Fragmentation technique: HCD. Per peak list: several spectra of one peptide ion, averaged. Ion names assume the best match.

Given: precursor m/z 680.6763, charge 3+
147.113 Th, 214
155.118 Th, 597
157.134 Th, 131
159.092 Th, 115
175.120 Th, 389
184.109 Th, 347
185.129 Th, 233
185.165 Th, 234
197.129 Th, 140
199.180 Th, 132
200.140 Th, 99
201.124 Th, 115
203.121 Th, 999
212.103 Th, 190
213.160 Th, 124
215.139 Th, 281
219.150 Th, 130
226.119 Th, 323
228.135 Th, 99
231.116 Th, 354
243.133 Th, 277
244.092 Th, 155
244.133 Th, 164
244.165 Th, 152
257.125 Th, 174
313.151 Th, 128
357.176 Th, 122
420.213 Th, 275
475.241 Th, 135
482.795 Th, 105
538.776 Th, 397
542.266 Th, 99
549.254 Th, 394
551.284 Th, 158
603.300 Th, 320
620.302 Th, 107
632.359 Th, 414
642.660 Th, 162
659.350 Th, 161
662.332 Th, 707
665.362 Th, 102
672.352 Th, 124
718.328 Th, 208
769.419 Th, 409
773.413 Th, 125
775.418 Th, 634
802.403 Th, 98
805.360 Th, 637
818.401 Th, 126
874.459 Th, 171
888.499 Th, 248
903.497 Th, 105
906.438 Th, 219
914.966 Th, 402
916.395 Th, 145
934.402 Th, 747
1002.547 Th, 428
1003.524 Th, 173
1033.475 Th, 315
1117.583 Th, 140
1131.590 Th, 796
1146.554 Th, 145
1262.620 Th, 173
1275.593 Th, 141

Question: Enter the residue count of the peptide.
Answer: Its length is 17 residues.

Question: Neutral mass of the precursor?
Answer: Neutral mass: 2039.007 Da; formula: (m/z − 1.00728) × 3.

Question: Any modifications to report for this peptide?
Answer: No modifications to list.

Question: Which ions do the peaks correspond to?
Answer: 934.402 y7, 805.360 y6, 914.966 y15^2, 175.120 y1, 184.109 a2, 603.300 y4, 1033.475 y8, 718.328 y5, 212.103 b2, 642.660 y16^3, 916.395 y7-H2O, 1146.554 y9, 1275.593 y10, 475.241 y3, 313.151 internal PQS, 159.092 immonium W, 620.302 b6-NH3, 802.403 y13^2

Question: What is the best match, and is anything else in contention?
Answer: NPPQSLKELVESDQNWR
Probability: 0.99